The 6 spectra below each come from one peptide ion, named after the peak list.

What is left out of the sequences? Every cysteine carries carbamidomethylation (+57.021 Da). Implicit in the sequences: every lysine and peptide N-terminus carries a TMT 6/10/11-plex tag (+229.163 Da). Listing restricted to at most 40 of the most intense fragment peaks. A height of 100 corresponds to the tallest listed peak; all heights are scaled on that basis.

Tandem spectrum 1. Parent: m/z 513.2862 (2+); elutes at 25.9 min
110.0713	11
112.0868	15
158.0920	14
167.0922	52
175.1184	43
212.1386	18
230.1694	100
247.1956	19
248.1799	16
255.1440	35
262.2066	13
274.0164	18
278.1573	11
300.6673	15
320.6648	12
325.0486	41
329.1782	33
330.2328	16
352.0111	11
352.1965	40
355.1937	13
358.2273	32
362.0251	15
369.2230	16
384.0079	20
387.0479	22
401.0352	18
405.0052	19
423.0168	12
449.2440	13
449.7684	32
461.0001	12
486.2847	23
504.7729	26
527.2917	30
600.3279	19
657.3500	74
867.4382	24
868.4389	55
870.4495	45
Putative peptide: QQNGPPR, almost certain
Monoisotopic mass: 1024.5617 Da
Protein match: PDZ and LIM domain protein 5 (Pdlim5, Q8CI51)
Order not shown by the fragments: none
Fragment annotation: 230.1694 is cleaved tag | 657.3500 is b4 | 175.1184 is y1 | 352.1965 is y3-NH3 | 255.1440 is y2-NH3 | 358.2273 is b1 | 504.7729 is precursor-NH3(2+) | 486.2847 is b2 | 600.3279 is b3 | 330.2328 is a1 | 369.2230 is y3 | 112.0868 is R-NH3 immonium | 158.0920 is y1-NH3

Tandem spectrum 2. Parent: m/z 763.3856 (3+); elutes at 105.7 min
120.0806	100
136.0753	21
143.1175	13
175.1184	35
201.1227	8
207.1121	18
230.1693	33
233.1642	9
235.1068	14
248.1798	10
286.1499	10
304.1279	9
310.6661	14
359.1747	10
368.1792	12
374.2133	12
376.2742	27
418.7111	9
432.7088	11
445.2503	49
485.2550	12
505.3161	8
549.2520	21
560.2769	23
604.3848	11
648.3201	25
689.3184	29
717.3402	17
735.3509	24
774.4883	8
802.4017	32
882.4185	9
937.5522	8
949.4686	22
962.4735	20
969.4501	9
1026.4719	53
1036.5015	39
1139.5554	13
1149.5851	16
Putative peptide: GM(ox)DVSFSGILSFIEDAAQR, almost certain
Monoisotopic mass: 2287.1357 Da
Protein match: tRNA N6-adenosine threonylcarbamoyltransferase (Osgep, Q8BWU5)
Order not shown by the fragments: G1-D3, A17-Q18
Fragment annotation: 120.0806 is F immonium | 1026.4719 is b8 | 445.2503 is y4 | 1036.5015 is y9 | 175.1184 is y1 | 230.1693 is cleaved tag | 802.4017 is y7 | 689.3184 is y6 | 648.3201 is b4 | 735.3509 is b5 | 560.2769 is y5 | 949.4686 is y8 | 549.2520 is b3 | 962.4735 is b8-CH4SO | 207.1121 is int. SF-CO | 717.3402 is b5-H2O | 1149.5851 is y10 | 235.1068 is int. SF | 1139.5554 is b9 | 485.2550 is b3-CH4SO | 374.2133 is y3 | 286.1499 is y2-NH3 | 969.4501 is b7 | 882.4185 is b6 | 201.1227 is int. LS

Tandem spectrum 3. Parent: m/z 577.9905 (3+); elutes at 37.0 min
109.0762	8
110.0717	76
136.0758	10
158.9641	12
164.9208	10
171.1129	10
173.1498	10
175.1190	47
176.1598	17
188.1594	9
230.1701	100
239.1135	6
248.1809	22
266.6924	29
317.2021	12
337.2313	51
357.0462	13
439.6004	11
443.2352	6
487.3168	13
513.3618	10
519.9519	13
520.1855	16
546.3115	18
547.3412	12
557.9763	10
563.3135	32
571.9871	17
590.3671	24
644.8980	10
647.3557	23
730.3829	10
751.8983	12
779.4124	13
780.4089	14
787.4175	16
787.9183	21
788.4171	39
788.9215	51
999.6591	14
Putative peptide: SQTTHTWEKR, almost certain
Monoisotopic mass: 1730.9470 Da
Order not shown by the fragments: Q2-T3, H5-T6, W7-E8
Fragment annotation: 230.1701 is cleaved tag | 110.0717 is H immonium | 175.1190 is y1 | 266.6924 is y2(2+) | 647.3557 is b4 | 546.3115 is b3 | 571.9871 is precursor-H2O(3+) | 317.2021 is b1 | 443.2352 is b6(2+)

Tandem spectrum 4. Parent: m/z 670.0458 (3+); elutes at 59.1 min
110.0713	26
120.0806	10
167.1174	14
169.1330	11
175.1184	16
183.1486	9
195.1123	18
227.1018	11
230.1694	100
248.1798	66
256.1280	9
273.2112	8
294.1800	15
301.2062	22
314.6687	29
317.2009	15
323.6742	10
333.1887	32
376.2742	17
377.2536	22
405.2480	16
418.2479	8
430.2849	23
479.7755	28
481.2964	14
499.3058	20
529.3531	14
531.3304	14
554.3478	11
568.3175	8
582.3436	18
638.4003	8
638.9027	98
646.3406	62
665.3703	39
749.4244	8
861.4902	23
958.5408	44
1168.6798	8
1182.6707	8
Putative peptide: APTM(ox)PPPLPPVPPQPAR, almost certain
Monoisotopic mass: 2007.1178 Da
Protein match: SH3 domain-binding protein 1 (Sh3bp1, P55194)
Order not shown by the fragments: P2-T3, P7-L8, P10-V11, P13-A16
Fragment annotation: 230.1694 is cleaved tag | 646.3406 is b4 | 958.5408 is y9 | 665.3703 is y6 | 333.1887 is y6(2+) | 479.7755 is y9(2+) | 861.4902 is y8 | 301.2062 is b1 | 499.3058 is b3 | 582.3436 is b4-CH4SO | 405.2480 is int. PPPL | 175.1184 is y1 | 294.1800 is int. PPV | 481.2964 is b3-H2O | 273.2112 is a1 | 568.3175 is y5 | 1168.6798 is y11

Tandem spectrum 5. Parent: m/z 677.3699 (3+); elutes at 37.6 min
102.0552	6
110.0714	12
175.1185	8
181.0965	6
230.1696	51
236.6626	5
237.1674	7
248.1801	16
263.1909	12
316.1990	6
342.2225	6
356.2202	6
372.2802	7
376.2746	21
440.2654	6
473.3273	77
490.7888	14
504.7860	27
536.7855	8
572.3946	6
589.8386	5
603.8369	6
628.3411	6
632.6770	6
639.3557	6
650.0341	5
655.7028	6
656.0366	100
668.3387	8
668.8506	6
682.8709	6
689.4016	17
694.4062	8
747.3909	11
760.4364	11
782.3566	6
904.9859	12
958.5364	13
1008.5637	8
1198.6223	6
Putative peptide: M(ox)LREPAEPTASEPK, highly likely
Monoisotopic mass: 2029.0920 Da
Protein match: PDZ and LIM domain protein 4 (Pdlim4, P70271)
Order not shown by the fragments: M1-E4, P5-E7, P8-T9, S11-E12
Fragment annotation: 656.0366 is precursor-CH4SO(3+) | 473.3273 is y2 | 230.1696 is cleaved tag | 376.2746 is y1 | 689.4016 is y4 | 958.5364 is y7 | 760.4364 is y5 | 536.7855 is b7(2+) | 1008.5637 is b7-CH4SO | 237.1674 is y2(2+) | 628.3411 is y10(2+) | 102.0552 is E immonium

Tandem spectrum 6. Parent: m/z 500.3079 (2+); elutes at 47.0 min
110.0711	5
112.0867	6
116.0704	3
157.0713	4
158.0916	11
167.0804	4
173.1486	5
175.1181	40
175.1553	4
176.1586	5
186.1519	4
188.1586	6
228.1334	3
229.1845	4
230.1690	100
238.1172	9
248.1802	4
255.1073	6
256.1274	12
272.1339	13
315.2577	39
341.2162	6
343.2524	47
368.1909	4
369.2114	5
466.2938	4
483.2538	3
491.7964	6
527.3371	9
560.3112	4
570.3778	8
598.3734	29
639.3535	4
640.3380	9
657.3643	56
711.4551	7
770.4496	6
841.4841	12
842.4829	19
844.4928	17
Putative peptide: LPSALNR, almost certain
Monoisotopic mass: 998.6076 Da
Protein match: CREB-regulated transcription coactivator 2 (Crtc2, Q3U182)
Order not shown by the fragments: none
Fragment annotation: 230.1690 is cleaved tag | 657.3643 is y6 | 343.2524 is b1 | 175.1181 is y1 | 315.2577 is a1 | 598.3734 is b4 | 272.1339 is y2-NH3 | 256.1274 is int. PSA | 158.0916 is y1-NH3 | 527.3371 is b3 | 238.1172 is int. PSA-H2O | 640.3380 is y6-NH3 | 570.3778 is a4 | 711.4551 is b5 | 491.7964 is precursor-NH3(2+) | 112.0867 is R-NH3 immonium | 369.2114 is int. PSAL | 560.3112 is y5 | 639.3535 is y6-H2O | 228.1334 is int. LN | 483.2538 is int. PSALN

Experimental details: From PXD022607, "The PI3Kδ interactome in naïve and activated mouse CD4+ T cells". Sample species: Mus musculus. Affinity purification of biotin-tagged PI3K p110δ from primary mouse CD4+ T cells, compared with control purifications from BirA-only mice, identifies the p110δ interactome. Purifications from unstimulated and TCR-stimulated cells were compared, and the interactome of naïve CD4+ T cells was compared with that of IL-2-expanded T cell blasts. Three independent experiments were TMT10plex-labelled and pooled. The sample: material: CD4+ T cell blasts; extract: streptavidin affinity purification; mixed: p110δ-AviTag vs control pull-down, unstimulated vs TCR-stimulated. The protein sample was treated with trypsin for digestion. Fragment spectra were generated by HCD and measured on Q Exactive Plus.